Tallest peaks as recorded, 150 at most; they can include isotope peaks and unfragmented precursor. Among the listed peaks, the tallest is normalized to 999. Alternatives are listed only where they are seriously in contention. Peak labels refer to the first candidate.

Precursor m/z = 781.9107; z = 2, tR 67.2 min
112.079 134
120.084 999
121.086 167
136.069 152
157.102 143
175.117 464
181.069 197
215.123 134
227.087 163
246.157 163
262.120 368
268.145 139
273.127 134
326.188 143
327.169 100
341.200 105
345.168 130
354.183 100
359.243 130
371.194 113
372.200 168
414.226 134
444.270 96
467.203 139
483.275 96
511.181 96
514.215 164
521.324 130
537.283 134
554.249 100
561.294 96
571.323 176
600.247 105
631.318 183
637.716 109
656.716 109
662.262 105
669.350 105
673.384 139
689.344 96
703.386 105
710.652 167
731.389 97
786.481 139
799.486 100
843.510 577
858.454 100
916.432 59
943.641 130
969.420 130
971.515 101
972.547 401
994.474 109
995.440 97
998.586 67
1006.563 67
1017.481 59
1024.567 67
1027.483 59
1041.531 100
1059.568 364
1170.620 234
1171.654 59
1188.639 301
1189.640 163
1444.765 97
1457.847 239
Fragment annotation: y1 (175.117), y2 (246.157), y3 (359.243), y8 (786.481), y9 (843.510), y10 (972.547), y11 (1059.568), y12 (1188.639), b3 (262.120), y12-H2O (1170.620), F immonium (120.084), F immonium+i (121.086), y12+i (1189.640)
Candidates, best first:
#1 GGFIESEGGGTVLLAR (confidence 99%)
Precursor error: -2.0 ppm
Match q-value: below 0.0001
Organism: Corynebacterium glutamicum
Precursor neutral mass: 1561.807 Da

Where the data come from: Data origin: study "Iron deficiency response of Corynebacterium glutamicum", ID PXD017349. Sample species: Corynebacterium glutamicum ATCC 13032. Experimental condition: strain: ATCC 13032; genotype: wild type; material: cells; medium: glucose minimal medium; time: late exponential phase; treatment: regular iron; dose: 36 µM iron. Proteolysis was carried out with trypsin. Tandem mass spectra were obtained on TripleTOF 6600.